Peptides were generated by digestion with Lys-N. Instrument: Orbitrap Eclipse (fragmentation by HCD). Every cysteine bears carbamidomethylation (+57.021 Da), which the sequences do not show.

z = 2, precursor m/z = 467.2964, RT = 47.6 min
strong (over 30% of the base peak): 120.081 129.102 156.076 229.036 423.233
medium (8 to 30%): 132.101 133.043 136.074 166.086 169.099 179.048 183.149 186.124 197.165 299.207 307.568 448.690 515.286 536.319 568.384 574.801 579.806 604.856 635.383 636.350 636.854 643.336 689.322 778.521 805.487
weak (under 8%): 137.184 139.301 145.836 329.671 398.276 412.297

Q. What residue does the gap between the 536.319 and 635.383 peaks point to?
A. They sit 99.064 apart, and that matches valine (V) (residue mass 99.068).

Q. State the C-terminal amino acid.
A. Histidine, i.e. H.

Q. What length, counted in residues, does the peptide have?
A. Number of residues: 9.

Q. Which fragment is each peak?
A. 156.076 y1 +H, 423.233 y4 +GPI, 536.319 y5 +L, 635.383 y6 +V, 805.487 y8 +GL, 186.124 b2 +KG, 299.207 b3 +L, 398.276 b4 +V, 568.384 b6 +LG, 778.521 b8 +PI, 169.099 b2-NH3

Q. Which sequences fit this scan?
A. KGLVLGPIH, 99%

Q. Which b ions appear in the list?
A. b2, b3, b4, b6 and b8.